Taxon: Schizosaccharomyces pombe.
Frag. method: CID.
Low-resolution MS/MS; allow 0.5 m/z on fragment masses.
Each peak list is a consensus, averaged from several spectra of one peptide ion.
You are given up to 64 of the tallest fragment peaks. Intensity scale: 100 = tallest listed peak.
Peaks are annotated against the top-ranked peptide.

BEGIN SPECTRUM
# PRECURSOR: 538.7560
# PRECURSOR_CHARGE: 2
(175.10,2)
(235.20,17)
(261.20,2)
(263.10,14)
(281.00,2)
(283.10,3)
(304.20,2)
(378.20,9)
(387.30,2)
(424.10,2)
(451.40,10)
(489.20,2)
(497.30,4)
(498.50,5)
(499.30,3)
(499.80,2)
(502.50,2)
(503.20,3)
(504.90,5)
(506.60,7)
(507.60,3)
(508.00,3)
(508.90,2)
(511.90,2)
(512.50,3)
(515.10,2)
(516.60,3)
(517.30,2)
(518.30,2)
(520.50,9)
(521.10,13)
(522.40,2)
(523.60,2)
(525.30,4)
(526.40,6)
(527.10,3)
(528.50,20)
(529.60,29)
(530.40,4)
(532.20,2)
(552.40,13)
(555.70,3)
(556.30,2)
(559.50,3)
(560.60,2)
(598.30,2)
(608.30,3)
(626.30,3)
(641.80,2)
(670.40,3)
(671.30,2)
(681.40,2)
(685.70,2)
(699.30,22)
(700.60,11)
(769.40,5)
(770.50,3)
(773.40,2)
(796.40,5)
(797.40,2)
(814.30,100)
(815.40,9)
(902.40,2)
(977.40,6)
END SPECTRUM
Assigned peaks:
y1 175.10
a2 235.20
b2 263.10
y2 304.20
b3 378.20
y3 451.40
a4 497.30
b4 525.30
precursor-H2O(2+) 529.60
y4 552.40
b5-H2O 608.30
b5 626.30
y5 699.30
b6 773.40
y6-H2O 796.40
y6 814.30
y6+i 815.40
b7 902.40
y7 977.40
Best candidate: VYDFTFER (confidence 99%)
Chemical formula: C51H69N11O15
Calculated monoisotopic mass: 1075.4975 Da
Matched intensity: 61%
Source protein: mRNA 3'-end-processing protein rna14 (rna14, O14233)
Taxon: Schizosaccharomyces pombe
Residues whose order the peaks leave open: none